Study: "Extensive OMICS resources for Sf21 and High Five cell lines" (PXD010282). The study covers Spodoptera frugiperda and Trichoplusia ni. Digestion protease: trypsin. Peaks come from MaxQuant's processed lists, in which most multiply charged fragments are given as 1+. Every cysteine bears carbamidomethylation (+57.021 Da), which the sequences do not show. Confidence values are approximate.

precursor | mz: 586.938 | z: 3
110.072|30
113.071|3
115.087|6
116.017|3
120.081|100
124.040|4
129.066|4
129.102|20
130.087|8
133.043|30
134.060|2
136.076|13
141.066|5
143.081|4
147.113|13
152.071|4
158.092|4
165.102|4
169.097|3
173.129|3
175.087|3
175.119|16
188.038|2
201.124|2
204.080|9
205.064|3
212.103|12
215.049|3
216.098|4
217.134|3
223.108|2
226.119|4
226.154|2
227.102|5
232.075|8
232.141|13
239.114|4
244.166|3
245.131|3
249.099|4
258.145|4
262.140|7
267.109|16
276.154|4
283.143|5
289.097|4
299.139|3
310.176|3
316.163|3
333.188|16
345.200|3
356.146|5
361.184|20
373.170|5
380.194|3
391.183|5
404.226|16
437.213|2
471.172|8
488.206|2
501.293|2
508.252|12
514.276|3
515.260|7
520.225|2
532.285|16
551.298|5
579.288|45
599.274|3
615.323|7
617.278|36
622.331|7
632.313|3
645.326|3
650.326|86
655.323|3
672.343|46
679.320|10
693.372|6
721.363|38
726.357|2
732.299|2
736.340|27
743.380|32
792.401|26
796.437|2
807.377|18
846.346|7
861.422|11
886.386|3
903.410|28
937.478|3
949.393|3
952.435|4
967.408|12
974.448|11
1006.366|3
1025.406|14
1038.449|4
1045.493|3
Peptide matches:
1. HELGAAAAACAGM(+15.99)QATGR (confidence 99%)
Mods: oxidation on M13
Chemical formula: C69H115N25O25S2
Explained intensity: 67%
Bonds covered: 16 of 17
Explained peaks:
imm. H: 110.072
AA-CO internal: 115.087
GA internal: 129.066
imm. C(cam): 133.043
b(2)++: 134.060
AA internal: 143.081
y(1)-NH3: 158.092
y(1): 175.119
AC-CO internal: 204.080
GM(+15.99) internal: 205.064
AC internal: 232.075
y(2): 232.141
a(2): 239.114
b(2)-H2O: 249.099
b(2): 267.109
CAG internal: 289.097
y(3)-NH3: 316.163
y(3): 333.188
b(8)++: 361.184
b(3): 380.194
y(4): 404.226
b(4): 437.213
b(5): 508.252
y(5)-H2O: 514.276
y(5)-NH3: 515.260
y(5): 532.285
a(6): 551.298
b(6): 579.288
y(6)-CH4SO: 615.323
y(13)-H2O++: 617.278
a(7): 622.331
b(7)-H2O: 632.313
b(7): 650.326
y(7)-CH4SO: 672.343
y(6): 679.320
a(8): 693.372
b(8): 721.363
y(7): 736.340
y(8)-CH4SO: 743.380
b(9): 792.401
y(8): 807.377
y(9)-CH4SO: 903.410
y(9)-H2O: 949.393
b(10): 952.435
y(9): 967.408
y(10)-CH4SO: 974.448
y(10): 1038.449